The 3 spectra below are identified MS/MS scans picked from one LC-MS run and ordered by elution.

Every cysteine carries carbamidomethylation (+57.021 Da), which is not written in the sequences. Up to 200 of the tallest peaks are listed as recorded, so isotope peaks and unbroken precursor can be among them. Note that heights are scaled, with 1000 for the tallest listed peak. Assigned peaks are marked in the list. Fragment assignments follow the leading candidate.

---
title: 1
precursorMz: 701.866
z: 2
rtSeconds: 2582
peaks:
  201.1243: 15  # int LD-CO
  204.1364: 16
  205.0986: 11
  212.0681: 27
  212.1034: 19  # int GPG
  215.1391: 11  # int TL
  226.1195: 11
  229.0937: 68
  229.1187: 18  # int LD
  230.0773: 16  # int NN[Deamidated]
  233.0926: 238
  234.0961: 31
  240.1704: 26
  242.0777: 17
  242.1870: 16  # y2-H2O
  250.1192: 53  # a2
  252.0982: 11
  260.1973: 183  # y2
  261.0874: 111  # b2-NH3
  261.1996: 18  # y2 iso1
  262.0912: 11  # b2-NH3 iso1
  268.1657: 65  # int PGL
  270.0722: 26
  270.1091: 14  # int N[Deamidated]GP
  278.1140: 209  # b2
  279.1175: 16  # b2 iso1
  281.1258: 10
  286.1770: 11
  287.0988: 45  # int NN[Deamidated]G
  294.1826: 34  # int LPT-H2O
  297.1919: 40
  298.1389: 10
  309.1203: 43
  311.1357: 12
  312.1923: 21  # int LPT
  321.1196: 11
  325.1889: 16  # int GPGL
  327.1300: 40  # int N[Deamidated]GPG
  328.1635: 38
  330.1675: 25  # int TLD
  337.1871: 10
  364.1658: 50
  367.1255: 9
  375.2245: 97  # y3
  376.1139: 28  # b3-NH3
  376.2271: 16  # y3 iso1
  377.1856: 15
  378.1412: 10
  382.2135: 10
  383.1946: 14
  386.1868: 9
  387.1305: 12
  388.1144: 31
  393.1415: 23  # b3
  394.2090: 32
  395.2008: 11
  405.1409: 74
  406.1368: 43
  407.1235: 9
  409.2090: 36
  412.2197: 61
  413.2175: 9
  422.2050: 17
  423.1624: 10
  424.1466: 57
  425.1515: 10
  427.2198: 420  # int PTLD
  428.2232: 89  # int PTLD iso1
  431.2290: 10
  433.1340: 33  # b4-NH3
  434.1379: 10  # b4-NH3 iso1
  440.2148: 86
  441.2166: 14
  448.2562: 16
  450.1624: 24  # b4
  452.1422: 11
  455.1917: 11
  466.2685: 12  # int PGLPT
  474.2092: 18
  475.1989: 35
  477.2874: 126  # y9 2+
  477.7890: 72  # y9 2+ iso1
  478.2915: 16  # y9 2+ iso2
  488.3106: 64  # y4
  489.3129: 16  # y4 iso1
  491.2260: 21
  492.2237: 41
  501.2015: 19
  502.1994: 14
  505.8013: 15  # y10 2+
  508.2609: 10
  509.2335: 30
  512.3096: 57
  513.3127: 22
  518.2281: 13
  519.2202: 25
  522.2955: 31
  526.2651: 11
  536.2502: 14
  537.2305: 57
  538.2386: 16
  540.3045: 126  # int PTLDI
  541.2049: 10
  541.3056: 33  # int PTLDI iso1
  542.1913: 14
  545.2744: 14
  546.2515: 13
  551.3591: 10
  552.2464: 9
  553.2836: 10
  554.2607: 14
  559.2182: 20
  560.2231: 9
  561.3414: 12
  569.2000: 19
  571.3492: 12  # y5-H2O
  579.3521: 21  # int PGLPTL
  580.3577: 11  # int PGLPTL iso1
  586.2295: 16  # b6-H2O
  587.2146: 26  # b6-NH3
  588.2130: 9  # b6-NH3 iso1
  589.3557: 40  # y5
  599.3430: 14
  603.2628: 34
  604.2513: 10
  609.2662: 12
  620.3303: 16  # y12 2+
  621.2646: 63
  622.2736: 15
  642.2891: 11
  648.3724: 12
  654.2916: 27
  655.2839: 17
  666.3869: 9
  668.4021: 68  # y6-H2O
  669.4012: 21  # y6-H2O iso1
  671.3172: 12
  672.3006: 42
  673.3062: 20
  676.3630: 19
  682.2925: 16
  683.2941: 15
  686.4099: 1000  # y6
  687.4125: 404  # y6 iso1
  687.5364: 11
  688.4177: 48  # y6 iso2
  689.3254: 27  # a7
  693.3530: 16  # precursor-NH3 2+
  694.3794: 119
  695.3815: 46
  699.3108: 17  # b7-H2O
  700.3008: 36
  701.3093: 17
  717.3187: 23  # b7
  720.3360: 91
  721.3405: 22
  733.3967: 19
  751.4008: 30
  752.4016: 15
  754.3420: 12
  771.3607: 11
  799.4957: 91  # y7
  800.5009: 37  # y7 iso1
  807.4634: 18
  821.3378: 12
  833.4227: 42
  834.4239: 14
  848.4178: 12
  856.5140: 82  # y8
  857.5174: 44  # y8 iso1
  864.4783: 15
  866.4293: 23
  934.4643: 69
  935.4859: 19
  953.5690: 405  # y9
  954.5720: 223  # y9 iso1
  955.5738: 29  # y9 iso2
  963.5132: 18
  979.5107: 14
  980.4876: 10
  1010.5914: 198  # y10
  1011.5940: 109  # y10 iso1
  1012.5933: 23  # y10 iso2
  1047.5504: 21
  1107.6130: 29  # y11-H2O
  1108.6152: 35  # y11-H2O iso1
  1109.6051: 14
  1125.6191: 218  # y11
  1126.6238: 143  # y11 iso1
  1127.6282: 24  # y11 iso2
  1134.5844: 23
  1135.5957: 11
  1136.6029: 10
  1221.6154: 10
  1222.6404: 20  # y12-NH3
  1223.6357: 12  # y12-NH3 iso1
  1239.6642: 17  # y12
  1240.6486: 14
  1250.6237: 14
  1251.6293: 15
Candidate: YNN[Deamidated]GPGLPTLDIK
Estimated probability: 99%
Explained intensity: 65%
Observed mass: 1401.717 Da
Order not fixed by the main ion series: I12-K13

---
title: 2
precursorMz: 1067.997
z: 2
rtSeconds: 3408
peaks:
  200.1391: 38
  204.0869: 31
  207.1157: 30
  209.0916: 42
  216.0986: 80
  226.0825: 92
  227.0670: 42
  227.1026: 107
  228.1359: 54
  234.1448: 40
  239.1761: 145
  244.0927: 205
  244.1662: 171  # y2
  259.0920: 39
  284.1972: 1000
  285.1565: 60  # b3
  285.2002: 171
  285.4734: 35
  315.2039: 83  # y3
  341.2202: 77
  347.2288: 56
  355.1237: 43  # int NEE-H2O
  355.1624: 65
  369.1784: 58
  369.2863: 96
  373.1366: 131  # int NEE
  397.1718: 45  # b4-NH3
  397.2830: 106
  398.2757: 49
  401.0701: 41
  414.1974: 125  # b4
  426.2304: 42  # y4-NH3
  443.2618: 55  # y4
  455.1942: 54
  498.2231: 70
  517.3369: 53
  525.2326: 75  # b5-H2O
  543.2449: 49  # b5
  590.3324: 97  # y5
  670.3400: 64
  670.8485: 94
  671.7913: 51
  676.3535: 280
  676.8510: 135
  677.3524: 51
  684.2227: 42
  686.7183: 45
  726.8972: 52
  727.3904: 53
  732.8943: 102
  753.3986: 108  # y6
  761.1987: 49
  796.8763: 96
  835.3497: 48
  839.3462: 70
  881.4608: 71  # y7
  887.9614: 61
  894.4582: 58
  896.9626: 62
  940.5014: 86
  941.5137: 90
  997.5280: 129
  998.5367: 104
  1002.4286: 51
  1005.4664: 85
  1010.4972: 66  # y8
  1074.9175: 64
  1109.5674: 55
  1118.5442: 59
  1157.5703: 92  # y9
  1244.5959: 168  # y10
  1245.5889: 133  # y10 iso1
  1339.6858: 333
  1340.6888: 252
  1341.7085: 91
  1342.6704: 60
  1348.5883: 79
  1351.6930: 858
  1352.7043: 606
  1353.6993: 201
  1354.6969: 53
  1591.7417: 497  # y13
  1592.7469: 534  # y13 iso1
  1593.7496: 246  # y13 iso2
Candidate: GLNEEPSYSFEQYFQAPK via the M+1 peak
Estimated probability: 99%
Explained intensity: 28%
Protein: Uncharacterized protein LOC113516635 isoform X1 (LOC113516635, A0A6J1WNV4)
Observed mass: 2133.979 Da (M+1 peak)
Order not fixed by the main ion series: G1-N3, P6-Y8, P17-K18

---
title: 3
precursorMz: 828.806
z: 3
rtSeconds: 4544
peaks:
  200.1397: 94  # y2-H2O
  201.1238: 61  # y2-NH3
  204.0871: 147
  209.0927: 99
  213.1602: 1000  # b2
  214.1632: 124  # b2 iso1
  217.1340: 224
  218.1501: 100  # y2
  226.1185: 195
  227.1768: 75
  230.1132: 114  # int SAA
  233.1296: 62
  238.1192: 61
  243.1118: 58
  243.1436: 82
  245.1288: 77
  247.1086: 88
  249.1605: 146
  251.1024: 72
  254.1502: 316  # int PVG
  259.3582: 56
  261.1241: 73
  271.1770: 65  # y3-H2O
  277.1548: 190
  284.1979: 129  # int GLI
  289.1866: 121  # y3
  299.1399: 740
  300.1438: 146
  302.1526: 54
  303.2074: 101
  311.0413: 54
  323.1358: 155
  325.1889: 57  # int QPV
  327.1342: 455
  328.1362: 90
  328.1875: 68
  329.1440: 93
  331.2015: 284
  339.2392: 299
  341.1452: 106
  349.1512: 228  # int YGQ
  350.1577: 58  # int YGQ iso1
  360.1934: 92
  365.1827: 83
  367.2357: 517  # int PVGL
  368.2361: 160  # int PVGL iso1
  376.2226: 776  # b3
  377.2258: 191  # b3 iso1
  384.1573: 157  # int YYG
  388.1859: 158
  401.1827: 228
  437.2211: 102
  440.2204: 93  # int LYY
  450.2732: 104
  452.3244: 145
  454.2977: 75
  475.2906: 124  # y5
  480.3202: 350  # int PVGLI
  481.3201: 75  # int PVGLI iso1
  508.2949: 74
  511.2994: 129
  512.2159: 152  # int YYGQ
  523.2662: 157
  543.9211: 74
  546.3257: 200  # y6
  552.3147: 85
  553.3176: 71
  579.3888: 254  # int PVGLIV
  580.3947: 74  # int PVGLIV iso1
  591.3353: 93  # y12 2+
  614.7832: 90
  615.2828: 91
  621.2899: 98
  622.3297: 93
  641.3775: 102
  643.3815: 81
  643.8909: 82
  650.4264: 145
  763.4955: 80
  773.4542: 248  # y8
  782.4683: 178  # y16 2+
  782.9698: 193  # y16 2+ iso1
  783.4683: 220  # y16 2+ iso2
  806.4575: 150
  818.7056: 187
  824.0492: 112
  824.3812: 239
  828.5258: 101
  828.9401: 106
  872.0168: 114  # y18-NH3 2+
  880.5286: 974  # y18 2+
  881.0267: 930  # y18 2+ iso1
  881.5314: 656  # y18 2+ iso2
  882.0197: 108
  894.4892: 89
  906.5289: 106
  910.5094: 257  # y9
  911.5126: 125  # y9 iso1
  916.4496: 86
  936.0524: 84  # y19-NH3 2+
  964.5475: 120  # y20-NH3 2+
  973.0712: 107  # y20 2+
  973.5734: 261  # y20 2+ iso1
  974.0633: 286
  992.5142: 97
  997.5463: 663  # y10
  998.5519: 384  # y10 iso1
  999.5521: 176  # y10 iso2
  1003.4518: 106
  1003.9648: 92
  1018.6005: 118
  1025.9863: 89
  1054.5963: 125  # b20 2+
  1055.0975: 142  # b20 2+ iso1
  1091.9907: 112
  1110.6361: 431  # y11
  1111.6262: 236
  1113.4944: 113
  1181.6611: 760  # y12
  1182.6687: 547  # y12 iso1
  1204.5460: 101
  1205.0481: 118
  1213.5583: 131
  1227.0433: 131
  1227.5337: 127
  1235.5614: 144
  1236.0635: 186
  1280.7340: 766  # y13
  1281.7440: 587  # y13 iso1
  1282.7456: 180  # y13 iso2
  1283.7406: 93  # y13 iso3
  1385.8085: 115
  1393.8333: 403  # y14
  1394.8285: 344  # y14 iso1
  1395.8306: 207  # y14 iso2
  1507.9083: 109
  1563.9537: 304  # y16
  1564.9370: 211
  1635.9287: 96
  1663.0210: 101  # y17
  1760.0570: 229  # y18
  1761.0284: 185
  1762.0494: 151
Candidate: VLYYGQPVGLIVAISHNLAVSAAK via the M+1 peak
Estimated probability: 98%
Explained intensity: 60%
Observed mass: 2483.396 Da (M+1 peak)
Order not fixed by the main ion series: V1-L2, G5-Q6, G9-L10, N17-L18, A23-K24

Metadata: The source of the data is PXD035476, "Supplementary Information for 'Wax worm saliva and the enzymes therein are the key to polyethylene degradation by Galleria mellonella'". The sample was prepared from Galleria mellonella. The study asks whether wax worm (Galleria mellonella larva) saliva and its enzymes oxidize and depolymerize polyethylene. Saliva proteins were profiled by shotgun proteomics, and fractions from size exclusion and ion exchange chromatography were analysed to narrow down candidate oxidases. Experimental condition: material: saliva; time: larva; medium: beeswax. The digestion used trypsin. The spectra were recorded on Q Exactive HF.